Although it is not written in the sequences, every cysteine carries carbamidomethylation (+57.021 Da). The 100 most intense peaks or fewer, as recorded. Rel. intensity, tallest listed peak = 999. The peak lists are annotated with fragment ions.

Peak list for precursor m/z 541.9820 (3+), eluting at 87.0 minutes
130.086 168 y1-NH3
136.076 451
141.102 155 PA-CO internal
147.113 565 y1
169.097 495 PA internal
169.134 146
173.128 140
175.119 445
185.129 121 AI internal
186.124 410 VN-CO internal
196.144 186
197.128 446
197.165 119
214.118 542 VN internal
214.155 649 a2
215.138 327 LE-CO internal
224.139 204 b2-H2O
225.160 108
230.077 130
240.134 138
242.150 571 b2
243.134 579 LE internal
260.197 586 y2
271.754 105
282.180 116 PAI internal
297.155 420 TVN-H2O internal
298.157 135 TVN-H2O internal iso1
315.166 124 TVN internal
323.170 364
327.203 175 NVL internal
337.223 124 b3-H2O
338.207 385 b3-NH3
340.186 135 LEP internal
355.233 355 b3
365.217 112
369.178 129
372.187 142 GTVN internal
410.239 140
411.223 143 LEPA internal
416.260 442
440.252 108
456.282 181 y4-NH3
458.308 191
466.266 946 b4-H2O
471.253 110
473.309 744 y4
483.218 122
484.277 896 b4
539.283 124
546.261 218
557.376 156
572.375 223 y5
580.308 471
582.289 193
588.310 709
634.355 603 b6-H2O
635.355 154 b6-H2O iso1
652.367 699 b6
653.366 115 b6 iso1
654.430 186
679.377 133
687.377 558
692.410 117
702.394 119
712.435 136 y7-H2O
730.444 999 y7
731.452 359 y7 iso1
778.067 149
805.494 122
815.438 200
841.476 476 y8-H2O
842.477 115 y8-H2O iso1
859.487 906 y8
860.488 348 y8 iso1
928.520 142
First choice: QILEPAIEGTVNVLK (confidence 0.99)
Calculated monoisotopic mass: 1622.9243 Da | Precursor error: -0.1 ppm | Explained intensity: 67% | Backbone bonds with an ion: 10 of 14 | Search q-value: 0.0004 | Protein match: Dihydroflavonol-4-reductase (KK1_020434, A0A151UA70) | Residues: 96-110 | Taxon: Cajanus cajan | Precursor neutral mass: 1622.924 Da | Order not fixed by the main ion series: Q1-I2, P5-A6, G9-T10, N12-V13

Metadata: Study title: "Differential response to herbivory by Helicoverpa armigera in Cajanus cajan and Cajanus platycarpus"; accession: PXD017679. The sample was prepared from Cajanus cajan. The protease used was trypsin. The mass spectrometer was Q Exactive HF.